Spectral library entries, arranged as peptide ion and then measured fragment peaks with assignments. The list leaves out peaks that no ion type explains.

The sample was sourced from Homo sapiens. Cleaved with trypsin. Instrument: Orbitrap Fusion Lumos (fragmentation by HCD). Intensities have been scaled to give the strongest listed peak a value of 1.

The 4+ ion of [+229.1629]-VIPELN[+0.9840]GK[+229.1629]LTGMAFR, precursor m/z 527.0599
120.081 = 0.023 (imm. F); 158.092 = 0.019 (y1-NH3); 175.119 = 0.085 (y1); 199.107 = 0.044 (int(PE-CO))
227.102 = 0.070 (int(PE)); 230.170 = 0.137 (intact tag); 301.244 = 0.070 (a1); 305.161 = 0.040 (y2-NH3)
322.190 = 0.024 (y2); 329.239 = 0.329 (b1); 376.198 = 0.023 (y3-NH3); 393.225 = 0.048 (y3)
414.328 = 0.056 (a2); 415.285 = 0.018 (int(GK[+229.1629])); 442.323 = 1.000 (b2); 524.265 = 0.037 (y4)
530.313 = 0.123 (int(N[+0.9840]GK[+229.1629])); 539.376 = 0.012 (b3); 576.841 = 0.050 (y8²⁺); 581.286 = 0.214 (y5)
596.346 = 0.020 (y9-H2O²⁺); 605.351 = 0.439 (y9²⁺); 640.420 = 0.107 (a4); 643.396 = 0.049 (int(LN[+0.9840]GK[+229.1629]))
646.902 = 0.028 (b8-H2O²⁺); 653.861 = 0.054 (y10-H2O²⁺); 654.356 = 0.118 (y10-NH3²⁺); 655.906 = 0.045 (b8²⁺)
662.865 = 0.886 (y10²⁺); 668.417 = 0.733 (b4); 682.333 = 0.159 (y6); 710.402 = 0.037 (y11-H2O²⁺)
719.406 = 0.257 (y11²⁺); 774.922 = 0.041 (y12-H2O²⁺); 775.424 = 0.045 (y12-H2O²⁺ iso1); 781.502 = 0.026 (b5)
783.928 = 0.037 (y12²⁺); 784.429 = 0.049 (y12²⁺ iso1); 795.416 = 0.044 (y7)
Confidence in the match: 99%

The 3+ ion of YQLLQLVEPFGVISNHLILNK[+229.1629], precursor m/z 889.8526
120.080 = 0.059 (imm. F); 136.075 = 0.428 (imm. Y); 199.180 = 0.065 (int(LL-CO)); 214.155 = 0.090 (int(QL-CO))
217.133 = 0.055 (int(PF-CO)); 227.175 = 0.054 (int(LL)); 230.170 = 0.176 (intact tag); 242.150 = 0.252 (int(QL))
245.128 = 0.050 (int(PF)); 275.103 = 0.136 (b2-NH3); 292.129 = 1.000 (b2); 302.150 = 0.121 (int(PFG))
341.218 = 0.064 (int(QLV)); 355.235 = 0.236 (int(QLL)); 376.276 = 0.154 (y1); 388.188 = 0.044 (b3-NH3)
401.219 = 0.161 (int(PFGV)); 405.214 = 0.498 (b3); 490.318 = 0.267 (y2); 514.303 = 0.062 (int(PFGVI))
518.300 = 0.063 (b4); 584.353 = 0.042 (y8²⁺); 603.403 = 0.405 (y3); 629.331 = 0.056 (b5-NH3)
640.898 = 0.066 (y9²⁺); 646.360 = 0.044 (b5); 716.489 = 0.420 (y4); 718.947 = 0.075 (y11²⁺)
719.442 = 0.077 (y11²⁺ iso1); 829.572 = 0.279 (y5); 832.495 = 0.098 (y13-NH3²⁺); 832.994 = 0.119 (y13-NH3²⁺ iso1)
841.005 = 0.427 (y13²⁺); 841.507 = 0.521 (y13²⁺ iso1); 896.521 = 0.091 (y14-H2O²⁺); 897.022 = 0.149 (y14-NH3²⁺)
905.530 = 0.068 (y14²⁺); 906.029 = 0.099 (y14²⁺ iso1); 955.066 = 0.059 (y15²⁺); 955.559 = 0.131 (y15²⁺ iso1)
966.628 = 0.178 (y6); 1011.599 = 0.057 (y16²⁺); 1067.127 = 0.049 (y17-NH3²⁺); 1080.669 = 0.119 (y7)
1167.704 = 0.250 (y8); 1280.787 = 0.156 (y9); 1436.882 = 0.044 (y11); 1437.876 = 0.045 (y11 iso1)
Confidence in the match: 99%

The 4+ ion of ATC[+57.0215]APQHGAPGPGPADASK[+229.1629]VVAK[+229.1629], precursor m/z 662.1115
110.071 = 0.230 (imm. H); 133.043 = 0.210 (imm. C(cam)); 145.097 = 0.177 (a2); 155.081 = 0.183 (b2-H2O)
226.118 = 0.163 (int(PQ)); 230.170 = 0.723 (intact tag); 266.125 = 0.134 (int(QH)); 284.124 = 0.142 (int(PAD))
309.157 = 0.108 (int(PGPG)); 315.113 = 0.223 (b3-H2O); 363.177 = 0.102 (int(PQH)); 376.276 = 0.371 (y1)
420.199 = 0.136 (int(PQHG)); 447.313 = 0.368 (y2); 491.237 = 0.289 (int(PQHGA)); 501.857 = 0.118 (y5²⁺)
545.375 = 0.414 (y6²⁺); 580.893 = 1.000 (y7²⁺); 584.689 = 0.144 (y14³⁺); 638.407 = 0.556 (y8²⁺)
645.451 = 0.205 (y4); 673.061 = 0.108 (y17³⁺); 673.926 = 0.343 (y9²⁺); 722.453 = 0.932 (y10²⁺)
750.963 = 0.641 (y11²⁺); 799.487 = 0.445 (y12²⁺); 823.350 = 0.223 (b8); 827.999 = 0.265 (y13²⁺)
876.374 = 0.100 (b9-H2O); 876.528 = 0.966 (y14²⁺); 894.387 = 0.295 (b9); 912.049 = 0.096 (y15²⁺)
940.556 = 0.087 (y16²⁺); 1048.462 = 0.171 (b11); 1202.549 = 0.108 (b13)
Confidence in the match: 99%